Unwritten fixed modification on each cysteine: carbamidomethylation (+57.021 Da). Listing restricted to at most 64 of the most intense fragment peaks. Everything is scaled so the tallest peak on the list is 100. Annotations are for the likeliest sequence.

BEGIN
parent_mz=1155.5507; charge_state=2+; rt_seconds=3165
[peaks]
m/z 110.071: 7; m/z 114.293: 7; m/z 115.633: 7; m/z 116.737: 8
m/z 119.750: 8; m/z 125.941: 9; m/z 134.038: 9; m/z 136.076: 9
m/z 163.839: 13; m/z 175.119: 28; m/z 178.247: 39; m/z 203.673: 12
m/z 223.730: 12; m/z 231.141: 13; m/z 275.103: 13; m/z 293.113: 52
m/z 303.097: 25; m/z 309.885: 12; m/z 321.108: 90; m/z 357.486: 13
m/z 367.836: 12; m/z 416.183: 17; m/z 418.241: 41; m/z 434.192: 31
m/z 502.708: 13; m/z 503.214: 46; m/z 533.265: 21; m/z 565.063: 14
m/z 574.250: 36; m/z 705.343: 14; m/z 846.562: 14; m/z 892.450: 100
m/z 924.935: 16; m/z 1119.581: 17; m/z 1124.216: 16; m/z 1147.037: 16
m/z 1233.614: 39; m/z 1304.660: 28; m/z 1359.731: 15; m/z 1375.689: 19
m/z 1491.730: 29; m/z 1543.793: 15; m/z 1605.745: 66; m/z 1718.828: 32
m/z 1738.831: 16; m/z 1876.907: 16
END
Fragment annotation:
- 175.119: y(1)
- 418.241: y(3)
- 533.265: y(4)
- 892.450: y(7)
- 1119.581: y(9)
- 1233.614: y(10)
- 1304.660: y(11)
- 1375.689: y(12)
- 1605.745: y(14)
- 1718.828: y(15)
- 1876.907: y(17)
- 321.108: b(2)
- 434.192: b(3)
- 705.343: b(6)
- 303.097: b(2)-18
- 416.183: b(3)-18
- 503.214: b(4)-18
- 574.250: b(5)-18
- 293.113: a(2)
- 1147.037: precursor-17^2
- 136.076: Y immonium
ID: [+42.0106]-DYLSAIDDAANNLPYVDKDR (fair, 80%)
Measured neutral mass: 2309.087 Da

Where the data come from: The sample was sourced from Prevotella intermedia ATCC 25611 = DSM 20706. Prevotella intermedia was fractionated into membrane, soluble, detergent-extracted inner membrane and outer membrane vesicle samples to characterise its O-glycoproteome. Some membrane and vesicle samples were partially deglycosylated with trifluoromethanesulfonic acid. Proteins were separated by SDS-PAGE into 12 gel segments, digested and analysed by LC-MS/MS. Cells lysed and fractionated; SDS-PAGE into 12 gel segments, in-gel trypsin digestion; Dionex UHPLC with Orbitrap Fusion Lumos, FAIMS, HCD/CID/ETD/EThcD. Experimental condition: strain: ATCC 25611. Proteins were cut into peptides with trypsin. The instrument in this experiment was Orbitrap Fusion Lumos.